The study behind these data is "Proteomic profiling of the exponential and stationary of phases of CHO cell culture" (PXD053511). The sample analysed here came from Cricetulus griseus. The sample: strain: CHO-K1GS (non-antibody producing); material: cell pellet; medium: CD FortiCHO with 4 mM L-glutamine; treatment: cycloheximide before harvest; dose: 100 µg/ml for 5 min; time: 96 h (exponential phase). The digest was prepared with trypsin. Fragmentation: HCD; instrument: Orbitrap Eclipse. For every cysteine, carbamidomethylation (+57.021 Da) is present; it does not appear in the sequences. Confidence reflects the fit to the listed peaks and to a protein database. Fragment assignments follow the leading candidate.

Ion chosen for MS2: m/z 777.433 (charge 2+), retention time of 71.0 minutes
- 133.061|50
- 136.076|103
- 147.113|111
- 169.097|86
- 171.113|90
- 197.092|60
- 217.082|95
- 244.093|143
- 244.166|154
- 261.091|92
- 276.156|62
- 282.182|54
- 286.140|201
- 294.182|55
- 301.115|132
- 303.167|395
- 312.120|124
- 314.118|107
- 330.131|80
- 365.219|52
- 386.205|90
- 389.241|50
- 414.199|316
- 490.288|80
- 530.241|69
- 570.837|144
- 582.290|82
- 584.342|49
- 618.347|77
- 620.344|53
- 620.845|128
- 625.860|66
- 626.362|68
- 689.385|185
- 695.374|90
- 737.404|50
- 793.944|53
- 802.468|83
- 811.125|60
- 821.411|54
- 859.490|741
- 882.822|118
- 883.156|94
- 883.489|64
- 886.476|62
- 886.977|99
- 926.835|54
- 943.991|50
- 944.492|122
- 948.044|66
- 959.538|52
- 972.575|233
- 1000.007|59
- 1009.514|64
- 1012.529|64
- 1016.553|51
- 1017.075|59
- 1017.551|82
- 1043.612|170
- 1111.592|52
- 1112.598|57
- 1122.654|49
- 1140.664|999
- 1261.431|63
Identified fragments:
147.11 y(1)
169.10 int(PA)
171.11 b(2)
244.09 int(DQ)
276.16 y(2)
282.18 int(PAI)
286.14 b(3)
301.12 int(GDQ)
386.21 a(4)
389.24 y(3)
414.20 b(4)
490.29 y(4)
570.84 y(11)(2+)
582.29 b(6)
618.35 y(5)
625.86 y(12)-18(2+)
626.36 y(12)-18(2+) M+1
689.39 y(6)
695.37 b(7)
802.47 y(7)
859.49 y(8)
972.58 y(9)
1043.61 y(10)
1122.65 y(11)-18
1140.66 y(11)
Peptide call: LGDQPAIGLAQTLEK, probability 99%
Elemental formula: C68H116N18O23; Calculated monoisotopic mass: 1552.8461 Da; Backbone bonds with an ion: 13 of 14; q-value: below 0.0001; Order not shown by the fragments: L1-G2